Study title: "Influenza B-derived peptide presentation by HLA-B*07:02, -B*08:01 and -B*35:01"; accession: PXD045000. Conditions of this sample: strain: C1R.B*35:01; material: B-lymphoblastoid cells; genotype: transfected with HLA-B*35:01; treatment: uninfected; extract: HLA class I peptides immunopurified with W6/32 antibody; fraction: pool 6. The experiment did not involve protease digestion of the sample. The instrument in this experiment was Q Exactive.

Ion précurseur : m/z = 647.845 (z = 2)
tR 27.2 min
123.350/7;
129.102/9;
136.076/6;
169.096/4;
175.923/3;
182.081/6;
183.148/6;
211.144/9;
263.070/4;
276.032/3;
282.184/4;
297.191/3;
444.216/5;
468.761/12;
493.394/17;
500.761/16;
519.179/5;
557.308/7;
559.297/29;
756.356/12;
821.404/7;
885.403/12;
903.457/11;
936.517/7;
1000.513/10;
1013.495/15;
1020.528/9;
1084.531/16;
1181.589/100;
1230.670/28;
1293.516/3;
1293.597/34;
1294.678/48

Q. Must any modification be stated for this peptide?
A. Yes, it carries oxidation on M9.

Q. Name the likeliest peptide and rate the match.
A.
- IPAKEAKDM(+15.99)LY [0.99]

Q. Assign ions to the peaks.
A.
136.076 → immonium Y
169.096 → int PA
182.081 → y1
183.148 → a2
211.144 → b2
263.070 → int DM(+15.99)
282.184 → b3
297.191 → int PAK
500.761 → b9^2
557.308 → b10^2
756.356 → y6
821.404 → y7-CH4SO
885.403 → y7
936.517 → b9-CH4SO
1000.513 → b9
1013.495 → y8
1084.531 → y9
1181.589 → y10
1294.678 → parent